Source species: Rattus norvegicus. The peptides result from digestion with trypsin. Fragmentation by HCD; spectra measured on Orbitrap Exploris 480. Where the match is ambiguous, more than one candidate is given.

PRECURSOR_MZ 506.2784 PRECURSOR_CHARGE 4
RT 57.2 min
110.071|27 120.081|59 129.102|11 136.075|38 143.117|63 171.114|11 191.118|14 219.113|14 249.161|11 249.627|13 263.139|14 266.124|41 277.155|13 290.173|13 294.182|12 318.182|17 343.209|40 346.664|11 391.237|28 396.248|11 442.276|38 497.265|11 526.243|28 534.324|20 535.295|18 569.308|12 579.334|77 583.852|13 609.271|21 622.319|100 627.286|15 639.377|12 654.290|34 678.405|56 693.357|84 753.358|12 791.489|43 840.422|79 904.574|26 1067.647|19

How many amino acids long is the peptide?
17 amino acid residues.

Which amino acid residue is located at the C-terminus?
Residue: arginine (R).

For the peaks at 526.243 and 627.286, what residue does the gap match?
The observed gap, 101.043, agrees with the residue mass of threonine (T), 101.048.

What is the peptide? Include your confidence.
HQPYTTQVYLIVHVPAR (almost certain, 99%)

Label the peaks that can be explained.
| m/z | ion |
|---|---|
| 343.209 | y3 +PAR |
| 442.276 | y4 +V |
| 579.334 | y5 +H |
| 290.173 | y5^2 |
| 678.405 | y6 +V |
| 791.489 | y7 +I |
| 396.248 | y7^2 |
| 904.574 | y8 +L |
| 1067.647 | y9 +Y |
| 534.324 | y9^2 |
| 583.852 | y10^2 +V |
| 266.124 | b2 +HQ |
| 526.243 | b4 +PY |
| 627.286 | b5 +T |
| 639.377 | y11-NH3^2 |
| 609.271 | b5-H2O |
| 249.161 | int. YL-CO |
| 263.139 | int. VY |
| 277.155 | int. YL |
| 110.071 | immonium H |
| 136.075 | immonium Y |
Probable second peptide in the scan: GIFASGSPFK, charge 2, m/z 505.77; its peaks: b2 171.114, y2 294.182, b3 318.182, y3 391.237, y6 622.319, y7 693.357, y8 840.422